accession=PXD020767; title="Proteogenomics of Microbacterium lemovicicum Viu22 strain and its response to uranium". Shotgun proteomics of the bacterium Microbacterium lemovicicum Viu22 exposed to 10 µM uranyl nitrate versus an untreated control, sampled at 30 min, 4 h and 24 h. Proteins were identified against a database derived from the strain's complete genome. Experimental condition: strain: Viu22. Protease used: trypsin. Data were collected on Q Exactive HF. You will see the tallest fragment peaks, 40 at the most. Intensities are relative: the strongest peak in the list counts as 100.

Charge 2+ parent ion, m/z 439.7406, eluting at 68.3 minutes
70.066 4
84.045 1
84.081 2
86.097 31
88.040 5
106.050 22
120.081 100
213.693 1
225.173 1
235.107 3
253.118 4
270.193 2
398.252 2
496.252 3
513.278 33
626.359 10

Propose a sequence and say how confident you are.
RLQDLFS
Reliability: 99%

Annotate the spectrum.
84.05 [imm(Q-NH3)] | 86.10 [imm(L/I)] | 88.04 [y1-H2O] | 106.05 [y1] | 120.08 [imm(F)] | 235.11 [y2-H2O] | 253.12 [y2] | 270.19 [b2] | 398.25 [b3] | 496.25 [b4-NH3] | 513.28 [b4] | 626.36 [b5]